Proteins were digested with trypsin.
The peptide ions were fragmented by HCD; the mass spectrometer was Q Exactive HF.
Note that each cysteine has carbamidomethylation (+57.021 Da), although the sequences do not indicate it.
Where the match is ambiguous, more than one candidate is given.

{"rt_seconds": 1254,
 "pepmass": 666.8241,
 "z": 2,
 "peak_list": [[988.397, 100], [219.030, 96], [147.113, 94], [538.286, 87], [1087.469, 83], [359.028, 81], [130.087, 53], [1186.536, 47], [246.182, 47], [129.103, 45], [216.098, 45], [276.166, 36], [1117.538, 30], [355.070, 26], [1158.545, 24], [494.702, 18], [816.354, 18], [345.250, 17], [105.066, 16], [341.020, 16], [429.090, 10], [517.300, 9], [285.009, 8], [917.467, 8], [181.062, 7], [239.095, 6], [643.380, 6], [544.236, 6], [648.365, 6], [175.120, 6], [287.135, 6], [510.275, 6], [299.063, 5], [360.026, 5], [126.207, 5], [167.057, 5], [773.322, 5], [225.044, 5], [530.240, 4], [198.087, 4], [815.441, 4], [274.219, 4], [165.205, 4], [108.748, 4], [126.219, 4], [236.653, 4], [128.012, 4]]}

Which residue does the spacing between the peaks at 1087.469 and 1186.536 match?
The gap is 99.067, which matches valine (V), residue mass 99.068.

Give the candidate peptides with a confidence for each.
SQAEERDGDVVK, almost certain

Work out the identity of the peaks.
{"129.103": "y1-H2O+", "130.087": "y1-NH3+", "147.113": "y1+", "198.087": "b2-H2O+", "216.098": "b2+", "246.182": "y2+", "287.135": "b3+", "345.250": "y3+", "494.702": "b9++", "517.300": "y5+", "544.236": "b10++", "816.354": "b7+", "917.467": "y8+", "988.397": "b9+", "1087.469": "b10+", "1158.545": "a11+", "1186.536": "b11+"}

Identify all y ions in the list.
y1, y2, y3, y5 and y8.

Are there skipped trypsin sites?
The peptide has 1, after R6.

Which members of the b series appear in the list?
b2, b3, b7, b9, b10 and b11.